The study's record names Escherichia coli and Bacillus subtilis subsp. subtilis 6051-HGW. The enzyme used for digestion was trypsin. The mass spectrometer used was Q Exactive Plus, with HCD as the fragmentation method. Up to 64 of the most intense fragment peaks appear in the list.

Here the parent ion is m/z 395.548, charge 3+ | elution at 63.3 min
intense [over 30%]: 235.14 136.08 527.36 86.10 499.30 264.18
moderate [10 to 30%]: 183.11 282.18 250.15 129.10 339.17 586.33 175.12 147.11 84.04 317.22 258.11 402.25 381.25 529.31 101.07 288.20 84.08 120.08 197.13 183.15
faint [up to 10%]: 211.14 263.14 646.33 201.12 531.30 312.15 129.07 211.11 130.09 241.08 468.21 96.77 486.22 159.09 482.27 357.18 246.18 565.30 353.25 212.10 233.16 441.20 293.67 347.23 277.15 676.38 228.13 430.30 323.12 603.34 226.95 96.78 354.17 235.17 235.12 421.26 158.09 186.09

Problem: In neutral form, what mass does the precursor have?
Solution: Using (m/z − 1.00728) × 3, the mass is 1183.622 Da.

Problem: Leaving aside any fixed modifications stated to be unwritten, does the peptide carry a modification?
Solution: No, nothing to report.

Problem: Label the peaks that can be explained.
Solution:
ion	m/z
y1 +R	175.12
y2 +L	288.20
y3 +N	402.25
y4 +P	499.30
y4++	250.15
y5 +S	586.33
y5++	293.67
b3 +EVQ	357.18
b4 +E	486.22
y1-NH3	158.09
y4-NH3	482.27
b2-H2O	211.11
b3-H2O	339.17
b4-H2O	468.21
a2	201.12
immonium E-H2O	84.04
immonium L/I	86.10
immonium Q	101.07

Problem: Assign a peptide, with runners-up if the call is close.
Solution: EVQEISPNLR
Estimated probability: 0.99

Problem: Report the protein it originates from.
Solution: UPF0325 protein YaeH (yaeH, P62769, Escherichia coli), residues 68 to 77.

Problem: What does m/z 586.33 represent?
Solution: The ion y5 gives the peak at m/z 586.33; it corresponds to the last 5 residues (SPNLR), charge 1+.

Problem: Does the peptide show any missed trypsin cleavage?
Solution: No missed cleavages.

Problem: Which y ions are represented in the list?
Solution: y1, y2, y3, y4 and y5.